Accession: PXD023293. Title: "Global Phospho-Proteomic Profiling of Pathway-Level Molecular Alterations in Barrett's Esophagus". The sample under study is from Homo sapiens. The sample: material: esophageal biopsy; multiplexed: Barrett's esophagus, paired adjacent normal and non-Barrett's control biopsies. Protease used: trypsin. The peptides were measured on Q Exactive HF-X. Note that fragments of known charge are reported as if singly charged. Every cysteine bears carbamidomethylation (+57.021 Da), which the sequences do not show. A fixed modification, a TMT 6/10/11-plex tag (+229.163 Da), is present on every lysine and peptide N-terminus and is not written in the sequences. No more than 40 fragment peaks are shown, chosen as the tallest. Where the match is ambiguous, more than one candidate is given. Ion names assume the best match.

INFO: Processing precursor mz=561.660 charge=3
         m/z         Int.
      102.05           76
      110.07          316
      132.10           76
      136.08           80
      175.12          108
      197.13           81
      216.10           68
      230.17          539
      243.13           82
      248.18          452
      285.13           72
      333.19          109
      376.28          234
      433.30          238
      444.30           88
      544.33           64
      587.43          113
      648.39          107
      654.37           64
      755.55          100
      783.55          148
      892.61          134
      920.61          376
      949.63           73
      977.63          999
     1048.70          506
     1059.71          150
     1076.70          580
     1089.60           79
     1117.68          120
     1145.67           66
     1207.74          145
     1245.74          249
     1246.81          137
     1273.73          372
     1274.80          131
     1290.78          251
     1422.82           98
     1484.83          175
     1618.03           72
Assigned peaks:
mz,ion
102.05,Imm-E
110.07,Imm-H
132.10,y1
197.13,int(PV)
216.10,int(TN)
230.17,cleaved tag
243.13,y2-H2O
587.43,b1
755.55,a3
783.55,b3
892.61,a4
920.61,b4
949.63,a5
977.63,b5
1048.70,a6
1076.70,b6
1207.74,b7
1290.78,b8-H2O
1422.82,b9
Potential peptides:
- KPVHGVMTNEI - near certain
Modified residues: only the fixed ones | Formula: C69[13C]8H129N17[15N]2O20S | Intensity explained: 60% | Backbone bonds with an ion: 8 of 10 | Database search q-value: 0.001 | Protein: Mucin-5AC (MUC5AC, P98088) | Protein positions: 4993-5003 | Species: Homo sapiens | Precursor neutral mass: 1681.958 Da | Peptide ends: one end was not made by the enzyme